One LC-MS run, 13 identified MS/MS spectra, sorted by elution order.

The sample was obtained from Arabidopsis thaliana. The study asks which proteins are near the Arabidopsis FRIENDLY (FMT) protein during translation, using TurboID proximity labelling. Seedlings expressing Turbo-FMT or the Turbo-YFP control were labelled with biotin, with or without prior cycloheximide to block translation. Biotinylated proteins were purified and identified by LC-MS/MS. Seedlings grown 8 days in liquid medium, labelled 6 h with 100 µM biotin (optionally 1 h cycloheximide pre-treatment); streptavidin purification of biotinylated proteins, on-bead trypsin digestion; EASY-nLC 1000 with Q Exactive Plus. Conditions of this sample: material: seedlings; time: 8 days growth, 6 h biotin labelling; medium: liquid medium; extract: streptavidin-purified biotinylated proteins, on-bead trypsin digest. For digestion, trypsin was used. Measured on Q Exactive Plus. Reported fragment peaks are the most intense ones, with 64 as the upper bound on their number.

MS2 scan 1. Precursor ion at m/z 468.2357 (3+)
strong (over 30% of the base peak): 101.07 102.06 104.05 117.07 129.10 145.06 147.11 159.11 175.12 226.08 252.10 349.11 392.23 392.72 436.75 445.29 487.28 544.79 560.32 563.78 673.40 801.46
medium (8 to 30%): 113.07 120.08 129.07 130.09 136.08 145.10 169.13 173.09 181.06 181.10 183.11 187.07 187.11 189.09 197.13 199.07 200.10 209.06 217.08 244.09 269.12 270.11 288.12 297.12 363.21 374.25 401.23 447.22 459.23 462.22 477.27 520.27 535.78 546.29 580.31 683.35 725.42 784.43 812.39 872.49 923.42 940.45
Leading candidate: ENADTAQLDAAKR, probability 99%
Elemental formula: C56H95N19O23; Matched intensity: 53%; Bonds covered: 10 of 12; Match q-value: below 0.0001
Assigned peaks: 175.12 = y1, 374.25 = y3, 445.29 = y4, 560.32 = y5, 673.40 = y6, 801.46 = y7, 401.23 = y7^2, 872.49 = y8, 436.75 = y8^2, 487.28 = y9^2, 544.79 = y10^2, 580.31 = y11^2, 244.09 = b2, 784.43 = y7-17, 392.23 = y7-18^2, 392.72 = y7-17^2, 535.78 = y10-18^2, 226.08 = b2-18, 297.12 = b3-18, 102.06 = a1, 145.10 = int. TA-28, 173.09 = int. TA, 187.07 = int. AD, 189.09 = int. DT-28, 199.07 = int. DT-18, 200.10 = int. AQ, 217.08 = int. DT, 270.11 = int. ADT-18, 288.12 = int. ADT, 101.07 = imm. Q
Probably mixed in: SGMSVQEHVGNEK [z=3] - 145.06 = b2, 147.11 = y1, 447.22 = y4, 546.29 = y5, 683.35 = y6, 812.39 = y7, 940.45 = y8

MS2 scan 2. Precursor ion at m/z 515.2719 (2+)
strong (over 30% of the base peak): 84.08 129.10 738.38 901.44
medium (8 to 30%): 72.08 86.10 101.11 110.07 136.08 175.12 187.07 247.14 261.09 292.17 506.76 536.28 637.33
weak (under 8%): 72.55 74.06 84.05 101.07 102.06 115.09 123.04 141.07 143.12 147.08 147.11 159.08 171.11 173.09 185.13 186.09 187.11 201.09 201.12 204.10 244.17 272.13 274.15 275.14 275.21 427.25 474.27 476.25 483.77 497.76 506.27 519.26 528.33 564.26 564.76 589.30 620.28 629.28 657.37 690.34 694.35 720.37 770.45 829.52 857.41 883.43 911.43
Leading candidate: KYTTPTYR, probability 99%
Elemental formula: C47H72N12O14; Matched intensity: 50%; Bonds covered: 5 of 7; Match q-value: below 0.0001
Assigned peaks: 175.12 = y1, 536.28 = y4, 637.33 = y5, 738.38 = y6, 901.44 = y7, 292.17 = b2, 519.26 = y4-17, 720.37 = y6-18, 883.43 = y7-18, 274.15 = b2-18, 275.14 = b2-17, 476.25 = b4-18, 101.11 = a1, 506.27 = p-18^2, 506.76 = p-17^2, 74.06 = imm. T, 84.08 = imm. K-17, 136.08 = imm. Y

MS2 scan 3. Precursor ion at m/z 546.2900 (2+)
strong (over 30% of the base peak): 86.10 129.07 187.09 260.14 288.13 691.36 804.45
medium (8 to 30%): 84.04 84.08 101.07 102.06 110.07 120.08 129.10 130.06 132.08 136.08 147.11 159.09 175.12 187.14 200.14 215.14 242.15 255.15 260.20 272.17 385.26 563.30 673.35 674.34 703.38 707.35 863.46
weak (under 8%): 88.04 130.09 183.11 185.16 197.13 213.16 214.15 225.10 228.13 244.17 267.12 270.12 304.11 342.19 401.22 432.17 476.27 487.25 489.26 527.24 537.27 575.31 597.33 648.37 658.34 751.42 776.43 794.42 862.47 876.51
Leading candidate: TWIQSSEIK, probability 99%
Elemental formula: C49H78N12O16; Matched intensity: 61%; Bonds covered: 6 of 8; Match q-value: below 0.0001
Assigned peaks: 147.11 = y1, 260.20 = y2, 476.27 = y4, 563.30 = y5, 691.36 = y6, 804.45 = y7, 288.13 = b2, 401.22 = b3, 129.10 = y1-18, 130.09 = y1-17, 673.35 = y6-18, 674.34 = y6-17, 487.25 = y8-17^2, 270.12 = b2-18, 260.14 = a2, 214.15 = int. IQ-28, 242.15 = int. IQ, 304.11 = int. SSE, 432.17 = int. QSSE, 84.04 = imm. E-18, 84.08 = imm. K-17, 86.10 = imm. L/I, 101.07 = imm. Q, 102.06 = imm. E, 159.09 = imm. W

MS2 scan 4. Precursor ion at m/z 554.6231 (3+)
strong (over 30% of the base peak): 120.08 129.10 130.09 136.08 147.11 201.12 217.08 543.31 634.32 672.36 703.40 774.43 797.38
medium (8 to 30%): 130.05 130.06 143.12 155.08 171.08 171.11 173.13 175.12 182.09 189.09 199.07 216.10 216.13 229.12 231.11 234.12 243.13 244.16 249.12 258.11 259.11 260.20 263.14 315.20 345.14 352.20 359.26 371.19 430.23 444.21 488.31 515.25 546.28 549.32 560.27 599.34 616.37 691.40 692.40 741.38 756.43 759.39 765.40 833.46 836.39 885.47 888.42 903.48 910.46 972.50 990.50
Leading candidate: SKVDLESEASQEVLK, probability 99%
Elemental formula: C70H120N18O28; Matched intensity: 67%; Bonds covered: 13 of 14; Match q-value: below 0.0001
Assigned peaks: 147.11 = y1, 260.20 = y2, 359.26 = y3, 488.31 = y4, 616.37 = y5, 703.40 = y6, 352.20 = y6^2, 774.43 = y7, 903.48 = y8, 990.50 = y9, 560.27 = y10^2, 216.13 = b2, 315.20 = b3, 430.23 = b4, 543.31 = b5, 672.36 = b6, 759.39 = b7, 888.42 = b8, 129.10 = y1-18, 130.09 = y1-17, 599.34 = y5-17, 756.43 = y7-18, 885.47 = y8-18, 972.50 = y9-18, 741.38 = b7-18, 371.19 = b7-18^2, 189.09 = int. ES-28, 199.07 = int. ES-18, 201.12 = int. DL-28, 216.10 = int. SQ, 217.08 = int. ES, 229.12 = int. DL, 243.13 = int. LE, 258.11 = int. QE, 345.14 = int. SQE, 444.21 = int. SQEV

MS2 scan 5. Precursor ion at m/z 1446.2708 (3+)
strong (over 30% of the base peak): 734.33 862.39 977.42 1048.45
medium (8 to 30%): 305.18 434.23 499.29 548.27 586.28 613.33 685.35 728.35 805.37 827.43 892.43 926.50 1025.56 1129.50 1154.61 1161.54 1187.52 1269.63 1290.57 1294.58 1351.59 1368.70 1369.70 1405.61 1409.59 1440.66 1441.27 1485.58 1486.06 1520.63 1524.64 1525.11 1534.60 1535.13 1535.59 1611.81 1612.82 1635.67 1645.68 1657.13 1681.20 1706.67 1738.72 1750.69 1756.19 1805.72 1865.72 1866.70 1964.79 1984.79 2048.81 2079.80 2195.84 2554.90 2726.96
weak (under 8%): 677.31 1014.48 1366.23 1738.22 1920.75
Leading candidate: LQKENDVVVEDVKDGDEDDDDVDDDDDEIADGAGENEASK, probability 99%
Elemental formula: C172H266N46O85; Matched intensity: 67%; Bonds covered: 30 of 39; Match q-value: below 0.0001
Assigned peaks: 305.18 = y3, 434.23 = y4, 548.27 = y5, 677.31 = y6, 734.33 = y7, 805.37 = y8, 862.39 = y9, 977.42 = y10, 1048.45 = y11, 1161.54 = y12, 1290.57 = y13, 1405.61 = y14, 1520.63 = y15, 1635.67 = y16, 1750.69 = y17, 1865.72 = y18, 1964.79 = y19, 2079.80 = y20, 1534.60 = y29^2, 499.29 = b4, 613.33 = b5, 728.35 = b6, 827.43 = b7, 926.50 = b8, 1025.56 = b9, 1154.61 = b10, 1269.63 = b11, 1368.70 = b12, 1611.81 = b14, 892.43 = b16^2, 1014.48 = b18^2, 1129.50 = b20^2, 1351.59 = b24^2, 1738.22 = b31^2, 1369.70 = b12+i, 1612.82 = b14+i, 1738.72 = b31^2+i

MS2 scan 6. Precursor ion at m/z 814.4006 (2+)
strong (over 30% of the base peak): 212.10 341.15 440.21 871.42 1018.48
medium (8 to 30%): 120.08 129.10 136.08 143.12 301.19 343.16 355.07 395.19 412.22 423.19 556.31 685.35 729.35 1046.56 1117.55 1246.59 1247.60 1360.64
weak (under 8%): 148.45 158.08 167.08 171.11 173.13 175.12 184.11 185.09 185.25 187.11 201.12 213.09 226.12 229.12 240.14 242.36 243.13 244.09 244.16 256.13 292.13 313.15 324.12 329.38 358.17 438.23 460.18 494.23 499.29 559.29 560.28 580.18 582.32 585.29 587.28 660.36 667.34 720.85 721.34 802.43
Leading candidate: GLPNEVFGEEGPTGPK, probability 99%
Elemental formula: C72H110N18O25; Matched intensity: 71%; Bonds covered: 11 of 15; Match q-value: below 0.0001
Assigned peaks: 244.16 = y2, 301.19 = y3, 499.29 = y5, 556.31 = y6, 685.35 = y7, 871.42 = y9, 1018.48 = y10, 1117.55 = y11, 559.29 = y11^2, 1246.59 = y12, 1360.64 = y13, 729.35 = y14^2, 171.11 = b2, 129.10 = y1-18, 667.34 = y7-18, 494.23 = b5-17, 143.12 = a2, 184.11 = int. PN-28, 201.12 = int. EV-28, 212.10 = int. PN, 229.12 = int. EV, 244.09 = int. NE, 256.13 = int. GPT, 341.15 = int. PNE, 343.16 = int. NEV, 440.21 = int. PNEV, 587.28 = int. PNEVF, 120.08 = imm. F, 1247.60 = y12+i

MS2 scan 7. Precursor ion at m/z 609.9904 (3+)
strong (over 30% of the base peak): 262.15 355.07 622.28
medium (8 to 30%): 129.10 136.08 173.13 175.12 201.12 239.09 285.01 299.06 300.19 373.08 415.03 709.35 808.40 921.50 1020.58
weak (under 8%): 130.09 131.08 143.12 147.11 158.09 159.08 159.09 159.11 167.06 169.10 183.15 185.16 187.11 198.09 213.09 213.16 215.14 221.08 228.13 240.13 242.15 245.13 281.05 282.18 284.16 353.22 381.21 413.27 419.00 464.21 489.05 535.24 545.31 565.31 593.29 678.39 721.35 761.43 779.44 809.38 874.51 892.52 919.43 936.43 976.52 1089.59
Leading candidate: LSLNHLTLQSVSASDSR, probability 99%
Elemental formula: C76H130N24O28; Matched intensity: 34%; Bonds covered: 12 of 16; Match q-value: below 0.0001
Assigned peaks: 175.12 = y1, 262.15 = y2, 464.21 = y4, 535.24 = y5, 622.28 = y6, 721.35 = y7, 936.43 = y9, 201.12 = b2, 565.31 = b5, 678.39 = b6, 779.44 = b7, 892.52 = b8, 1020.58 = b9, 158.09 = y1-17, 245.13 = y2-17, 761.43 = b7-18, 381.21 = b7-18^2, 874.51 = b8-18, 545.31 = b10-18^2, 173.13 = a2
Probably mixed in: SLVIVGEYGVGK [z=2] - 147.11 = y1, 300.19 = b3, 413.27 = b4, 709.35 = y7, 921.50 = y9

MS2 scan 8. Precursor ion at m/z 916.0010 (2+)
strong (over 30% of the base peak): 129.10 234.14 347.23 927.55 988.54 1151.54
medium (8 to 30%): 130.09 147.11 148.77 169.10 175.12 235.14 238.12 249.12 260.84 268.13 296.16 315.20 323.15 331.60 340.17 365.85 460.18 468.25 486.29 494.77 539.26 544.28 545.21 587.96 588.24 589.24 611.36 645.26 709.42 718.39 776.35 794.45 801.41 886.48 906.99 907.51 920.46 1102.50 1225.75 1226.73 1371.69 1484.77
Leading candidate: EFSNQGLKPGELAIISK, probability 90%
Elemental formula: C82H135N21O26; Matched intensity: 39%; Bonds covered: 7 of 16; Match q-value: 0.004
Assigned peaks: 147.11 = y1, 234.14 = y2, 347.23 = y3, 927.55 = y9, 1225.75 = y12, 776.35 = b7, 1371.69 = b13, 1484.77 = b14, 129.10 = y1-18, 130.09 = y1-17, 460.18 = b4-18, 588.24 = b5-18, 645.26 = b6-18, 249.12 = a2, 906.99 = p-18^2, 468.25 = int. PGELA

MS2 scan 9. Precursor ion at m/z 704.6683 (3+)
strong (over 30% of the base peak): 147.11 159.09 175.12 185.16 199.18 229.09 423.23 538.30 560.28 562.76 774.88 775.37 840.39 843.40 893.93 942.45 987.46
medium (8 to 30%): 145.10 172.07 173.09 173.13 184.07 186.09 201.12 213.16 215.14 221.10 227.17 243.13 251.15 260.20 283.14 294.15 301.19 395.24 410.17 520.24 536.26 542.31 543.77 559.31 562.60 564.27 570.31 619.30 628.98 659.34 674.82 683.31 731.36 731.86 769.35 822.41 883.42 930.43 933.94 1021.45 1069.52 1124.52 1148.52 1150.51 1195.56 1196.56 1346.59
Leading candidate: GGNPTHSIFDRYNDSYLR, probability 99%
Elemental formula: C92H134N28O30; Matched intensity: 40%; Bonds covered: 10 of 17; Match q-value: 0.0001
Assigned peaks: 175.12 = y1, 538.30 = y4, 930.43 = y7, 543.77 = y8^2, 674.82 = y10^2, 731.36 = y11^2, 774.88 = y12^2, 843.40 = y13^2, 893.93 = y14^2, 942.45 = y15^2, 229.09 = b3, 1069.52 = y8-17, 933.94 = y15-17^2, 410.17 = b5-17, 731.86 = y11^2+i, 775.37 = y12^2+i

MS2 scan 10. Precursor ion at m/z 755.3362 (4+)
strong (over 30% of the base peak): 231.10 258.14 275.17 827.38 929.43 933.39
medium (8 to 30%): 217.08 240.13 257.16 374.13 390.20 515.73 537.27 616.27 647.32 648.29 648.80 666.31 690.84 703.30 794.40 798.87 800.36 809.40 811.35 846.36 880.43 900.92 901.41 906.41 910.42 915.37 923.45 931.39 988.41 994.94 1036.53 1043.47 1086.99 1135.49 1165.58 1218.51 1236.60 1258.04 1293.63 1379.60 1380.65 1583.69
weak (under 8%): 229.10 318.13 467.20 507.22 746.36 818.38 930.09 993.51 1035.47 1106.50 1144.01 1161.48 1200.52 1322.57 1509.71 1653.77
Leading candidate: TESGNDKNSPMGFGSESGAELEKEFDQK, probability 99%
Elemental formula: C125H192N34O51S; Matched intensity: 83%; Bonds covered: 22 of 27; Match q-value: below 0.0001
Assigned peaks: 275.17 = y2, 390.20 = y3, 537.27 = y4, 666.31 = y5, 794.40 = y6, 923.45 = y7, 1036.53 = y8, 1165.58 = y9, 1236.60 = y10, 1293.63 = y11, 647.32 = y11^2, 1380.65 = y12, 690.84 = y12^2, 1509.71 = y13, 798.87 = y14^2, 1653.77 = y15, 827.38 = y15^2, 900.92 = y16^2, 929.43 = y17^2, 994.94 = y18^2, 1043.47 = y19^2, 1086.99 = y20^2, 1144.01 = y21^2, 930.09 = y26^3, 231.10 = b2, 318.13 = b3, 846.36 = b8, 933.39 = b9, 467.20 = b9^2, 515.73 = b10^2, 1161.48 = b11, 1218.51 = b12, 257.16 = y2-18, 258.14 = y2-17, 648.29 = y5-18, 906.41 = y7-17, 746.36 = y13-18^2, 818.38 = y15-18^2, 1135.49 = y21-17^2, 915.37 = b9-18, 507.22 = b10-17^2, 217.08 = int. ES, 229.10 = int. PM, 374.13 = int. SGND, 901.41 = y16^2+i

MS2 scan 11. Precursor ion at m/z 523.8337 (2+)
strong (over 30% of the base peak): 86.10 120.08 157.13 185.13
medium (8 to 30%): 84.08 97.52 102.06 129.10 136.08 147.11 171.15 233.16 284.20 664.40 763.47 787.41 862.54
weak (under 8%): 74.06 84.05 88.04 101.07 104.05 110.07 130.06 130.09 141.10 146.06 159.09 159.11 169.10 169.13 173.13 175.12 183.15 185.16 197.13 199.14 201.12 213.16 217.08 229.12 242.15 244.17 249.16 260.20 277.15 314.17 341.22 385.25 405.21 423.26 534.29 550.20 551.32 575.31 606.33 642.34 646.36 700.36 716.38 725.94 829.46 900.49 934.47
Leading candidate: ALVVIQYLK, probability 99%
Elemental formula: C51H87N11O12; Matched intensity: 64%; Bonds covered: 7 of 8; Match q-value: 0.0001
Assigned peaks: 147.11 = y1, 260.20 = y2, 423.26 = y3, 551.32 = y4, 664.40 = y5, 763.47 = y6, 862.54 = y7, 185.13 = b2, 284.20 = b3, 129.10 = y1-18, 130.09 = y1-17, 534.29 = y4-17, 157.13 = a2, 171.15 = int. VV-28, 185.16 = int. LV-28, 199.14 = int. VV, 213.16 = int. LV, 242.15 = int. IQ, 249.16 = int. YL-28, 277.15 = int. YL, 341.22 = int. VIQ, 405.21 = int. IQY, 84.05 = imm. Q-17, 84.08 = imm. K-17, 86.10 = imm. L/I, 101.07 = imm. Q, 136.08 = imm. Y

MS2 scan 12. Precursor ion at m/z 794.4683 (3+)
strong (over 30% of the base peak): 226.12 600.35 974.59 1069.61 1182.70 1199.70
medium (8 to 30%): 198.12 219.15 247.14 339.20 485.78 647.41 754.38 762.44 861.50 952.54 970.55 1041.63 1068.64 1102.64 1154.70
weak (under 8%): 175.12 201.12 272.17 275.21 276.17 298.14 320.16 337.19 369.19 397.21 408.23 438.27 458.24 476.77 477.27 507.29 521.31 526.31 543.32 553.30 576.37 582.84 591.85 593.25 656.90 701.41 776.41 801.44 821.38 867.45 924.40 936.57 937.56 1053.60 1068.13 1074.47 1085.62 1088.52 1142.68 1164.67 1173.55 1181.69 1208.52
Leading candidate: VFANLRPATVLPQLVDASTLKK, probability 99%
Elemental formula: C109H185N29O30; Matched intensity: 81%; Bonds covered: 12 of 21; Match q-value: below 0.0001
Assigned peaks: 275.21 = y2, 576.37 = y5, 647.41 = y6, 762.44 = y7, 861.50 = y8, 974.59 = y9, 1102.64 = y10, 1199.70 = y11, 600.35 = y11^2, 656.90 = y12^2, 1068.13 = y20^2, 247.14 = b2, 701.41 = b6, 970.55 = b9, 485.78 = b9^2, 1069.61 = b10, 1182.70 = b11, 591.85 = b11^2, 1085.62 = y10-17, 1181.69 = y11-18, 952.54 = b9-18, 476.77 = b9-18^2, 526.31 = b10-18^2, 219.15 = a2, 1041.63 = a10, 1154.70 = a11, 198.12 = int. PQ-28, 201.12 = int. TV, 226.12 = int. PQ, 339.20 = int. LPQ, 438.27 = int. VLPQ, 553.30 = int. PQLVD, 1068.64 = y20^2+i

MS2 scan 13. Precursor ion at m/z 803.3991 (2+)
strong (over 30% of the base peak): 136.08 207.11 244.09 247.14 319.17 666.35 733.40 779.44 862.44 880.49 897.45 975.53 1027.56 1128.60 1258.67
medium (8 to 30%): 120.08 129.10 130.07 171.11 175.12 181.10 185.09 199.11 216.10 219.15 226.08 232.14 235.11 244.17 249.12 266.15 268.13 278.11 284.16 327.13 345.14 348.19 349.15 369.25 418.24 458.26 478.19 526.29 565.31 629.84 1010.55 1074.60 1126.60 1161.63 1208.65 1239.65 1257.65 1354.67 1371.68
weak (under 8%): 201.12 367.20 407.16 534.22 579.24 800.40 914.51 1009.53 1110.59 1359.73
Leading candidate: AYNETFTLTFVSGR, probability 99%
Elemental formula: C73H108N18O23; Matched intensity: 57%; Bonds covered: 12 of 13; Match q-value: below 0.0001
Assigned peaks: 175.12 = y1, 232.14 = y2, 319.17 = y3, 418.24 = y4, 565.31 = y5, 666.35 = y6, 779.44 = y7, 880.49 = y8, 1027.56 = y9, 1128.60 = y10, 1257.65 = y11, 1371.68 = y12, 235.11 = b2, 349.15 = b3, 478.19 = b4, 579.24 = b5, 1110.59 = y10-18, 1354.67 = y12-17, 207.11 = a2, 216.10 = int. NE-28, 226.08 = int. NE-18, 244.09 = int. NE, 249.12 = int. TF, 278.11 = int. YN, 327.13 = int. NET-18, 345.14 = int. NET, 407.16 = int. YNE, 120.08 = imm. F, 136.08 = imm. Y
Probably mixed in: VFTPSVIEPSFGIGR [z=2] - 247.14 = b2, 348.19 = b3, 733.40 = y7, 862.44 = y8, 975.53 = y9, 1074.60 = y10, 1161.63 = y11, 1258.67 = y12, 1359.73 = y13